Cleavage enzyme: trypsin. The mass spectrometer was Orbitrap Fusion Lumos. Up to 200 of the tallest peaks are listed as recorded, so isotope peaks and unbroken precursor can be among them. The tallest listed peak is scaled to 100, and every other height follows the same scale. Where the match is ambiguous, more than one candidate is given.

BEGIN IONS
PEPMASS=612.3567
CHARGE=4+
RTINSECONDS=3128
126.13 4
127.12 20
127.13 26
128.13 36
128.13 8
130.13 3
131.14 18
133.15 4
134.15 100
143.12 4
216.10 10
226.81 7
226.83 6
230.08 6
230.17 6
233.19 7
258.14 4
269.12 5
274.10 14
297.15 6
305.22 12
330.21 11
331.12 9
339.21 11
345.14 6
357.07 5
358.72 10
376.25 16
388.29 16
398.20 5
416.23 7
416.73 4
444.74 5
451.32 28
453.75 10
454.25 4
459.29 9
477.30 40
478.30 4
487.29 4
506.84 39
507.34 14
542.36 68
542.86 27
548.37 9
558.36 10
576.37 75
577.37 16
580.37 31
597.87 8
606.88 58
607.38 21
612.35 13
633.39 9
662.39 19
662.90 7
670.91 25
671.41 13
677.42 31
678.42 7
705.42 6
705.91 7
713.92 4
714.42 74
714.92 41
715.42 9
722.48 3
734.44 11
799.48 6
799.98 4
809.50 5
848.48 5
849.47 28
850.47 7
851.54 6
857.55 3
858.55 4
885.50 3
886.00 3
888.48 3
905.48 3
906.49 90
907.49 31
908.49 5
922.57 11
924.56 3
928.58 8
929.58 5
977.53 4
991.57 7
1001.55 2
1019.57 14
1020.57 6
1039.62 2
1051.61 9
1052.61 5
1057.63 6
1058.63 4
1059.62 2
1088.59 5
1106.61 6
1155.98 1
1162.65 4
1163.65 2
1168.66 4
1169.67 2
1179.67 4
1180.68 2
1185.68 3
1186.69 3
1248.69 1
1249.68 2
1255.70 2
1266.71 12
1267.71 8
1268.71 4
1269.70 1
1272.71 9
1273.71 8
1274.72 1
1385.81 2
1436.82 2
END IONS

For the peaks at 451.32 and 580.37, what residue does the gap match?
Gap: 129.05 | Match: glutamate (E) | Residue mass: 129.04

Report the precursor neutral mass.
Take the m/z, subtract 1.00728, multiply what remains by 4, and you get 2445.398 Da.

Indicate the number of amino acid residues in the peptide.
A total of 15 residues.

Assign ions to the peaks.
y1	451.32
y2	580.37
y3^2+	506.84
y4^2+	542.36
y5^2+	606.88
y6^2+	670.91
y7^2+	714.42
y9^2+	799.48
y11^2+	885.50
b1	376.25
b2	477.30
b3	576.37
b4	677.42
b5	734.44
b6	849.47
b7	906.49
b8	1019.57
b9	1106.61
y5-18^2+	597.87
y6-17^2+	662.39
y7-18^2+	705.42
y7-17^2+	705.91
y10-17^2+	848.48
b2-18	459.29
b3-18	558.36
b7-18	888.48
b9-18	1088.59
a3	548.37
a8	991.57
internal SQ	216.10
internal GDG	230.08
internal VTG	258.14
internal TGD	274.10
internal TGDG	331.12
internal SQE	345.14
internal EAK(+304.21)	633.39
whole tag	305.22
reporter	126.13
reporter	127.12
reporter	127.13
reporter	128.13
reporter	128.13
reporter	130.13
reporter	131.14
reporter	133.15
reporter	134.15
b2 M+1	478.30
y3^2+ M+1	507.34
y4^2+ M+1	542.86
b3 M+1	577.37
y5^2+ M+1	607.38
y6-17^2+ M+1	662.90
y6^2+ M+1	671.41
b4 M+1	678.42
y7^2+ M+1	714.92
y7^2+ M+2	715.42
y9^2+ M+1	799.98
b6 M+1	850.47
y11^2+ M+1	886.00
b7 M+1	907.49
b7 M+2	908.49
b8 M+1	1020.57

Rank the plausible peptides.
(+304.21)-ATVTGDGLSQEAK(+304.21)EK(+304.21)
P(correct): 0.99

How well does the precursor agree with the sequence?
Theoretical m/z = 612.3547, thus error = +3.3 ppm.